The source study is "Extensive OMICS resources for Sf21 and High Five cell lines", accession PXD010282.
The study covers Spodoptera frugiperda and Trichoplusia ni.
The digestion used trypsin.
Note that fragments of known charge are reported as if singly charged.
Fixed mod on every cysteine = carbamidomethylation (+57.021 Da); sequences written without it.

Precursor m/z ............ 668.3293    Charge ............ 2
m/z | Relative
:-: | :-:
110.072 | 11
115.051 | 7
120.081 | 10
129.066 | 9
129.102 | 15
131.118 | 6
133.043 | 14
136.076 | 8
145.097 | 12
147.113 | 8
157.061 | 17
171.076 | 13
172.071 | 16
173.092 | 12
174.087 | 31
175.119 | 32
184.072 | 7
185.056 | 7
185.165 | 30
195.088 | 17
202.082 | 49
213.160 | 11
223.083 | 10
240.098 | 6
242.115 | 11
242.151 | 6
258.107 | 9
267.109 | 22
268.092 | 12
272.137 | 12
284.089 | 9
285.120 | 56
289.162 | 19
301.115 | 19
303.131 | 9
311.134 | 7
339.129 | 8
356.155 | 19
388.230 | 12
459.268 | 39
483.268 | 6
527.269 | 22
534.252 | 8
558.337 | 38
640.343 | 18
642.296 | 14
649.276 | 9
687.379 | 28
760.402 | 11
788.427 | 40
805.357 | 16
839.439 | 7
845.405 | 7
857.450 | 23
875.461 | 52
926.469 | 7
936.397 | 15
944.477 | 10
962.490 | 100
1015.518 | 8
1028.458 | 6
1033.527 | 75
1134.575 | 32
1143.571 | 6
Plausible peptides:
- NSTASSTEVAVNR	0.99
Modifications: none
Theoretical neutral mass: 1334.6426 Da
Precursor error: +1.1 ppm
Bond coverage: 11 of 12
Protein match: BTB/POZ domain-containing protein KCTD3 (LOC118275937, A0A2H1VSM7)
Protein positions: 141-153
Protein's organism: Spodoptera frugiperda
Residues whose order the peaks leave open: N1-S2
Fragment matches: 175.119 is y1 | 289.162 is y2 | 388.230 is y3 | 459.268 is y4 | 558.337 is y5 | 687.379 is y6 | 788.427 is y7 | 875.461 is y8 | 962.490 is y9 | 1033.527 is y10 | 1134.575 is y11 | 202.082 is b2 | 303.131 is b3 | 649.276 is b7 | 272.137 is y2-NH3 | 857.450 is y8-H2O | 944.477 is y9-H2O | 1015.518 is y10-H2O | 184.072 is b2-H2O | 185.056 is b2-NH3 | 285.120 is b3-H2O | 356.155 is b4-H2O | 174.087 is a2 | 145.097 is TA-CO internal | 173.092 is TA internal